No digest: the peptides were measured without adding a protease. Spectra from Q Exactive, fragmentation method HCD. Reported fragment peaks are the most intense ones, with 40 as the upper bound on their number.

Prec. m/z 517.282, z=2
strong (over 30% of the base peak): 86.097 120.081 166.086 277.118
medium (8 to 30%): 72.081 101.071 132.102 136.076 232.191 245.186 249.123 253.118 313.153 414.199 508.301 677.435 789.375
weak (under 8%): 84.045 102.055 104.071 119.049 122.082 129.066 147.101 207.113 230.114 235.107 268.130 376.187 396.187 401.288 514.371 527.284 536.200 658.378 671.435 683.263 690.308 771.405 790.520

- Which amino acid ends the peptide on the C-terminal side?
  L/I (leucine or isoleucine).

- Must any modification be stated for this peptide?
  No, there is none to report.

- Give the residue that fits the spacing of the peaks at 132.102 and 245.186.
  They sit 113.084 apart, and that matches leucine or isoleucine (L/I) (residue mass 113.084).

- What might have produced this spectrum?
  FEVPSTQLL (prob. 0.99)

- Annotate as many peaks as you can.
  72.081 = imm. V | 84.045 = imm. E-H2O | 86.097 = imm. L/I | 101.071 = imm. Q | 102.055 = imm. E | 120.081 = imm. F | 132.102 = y1 | 230.114 = TQ internal | 245.186 = y2 | 249.123 = a2 | 277.118 = b2 | 376.187 = b3 | 414.199 = PSTQ internal | 527.284 = PSTQL internal | 658.378 = y6 | 789.375 = b7

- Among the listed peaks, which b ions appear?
  b2, b3 and b7.

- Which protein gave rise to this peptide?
  Small ribosomal subunit protein mS27 (MRPS27, Q92552), residues 173 to 181.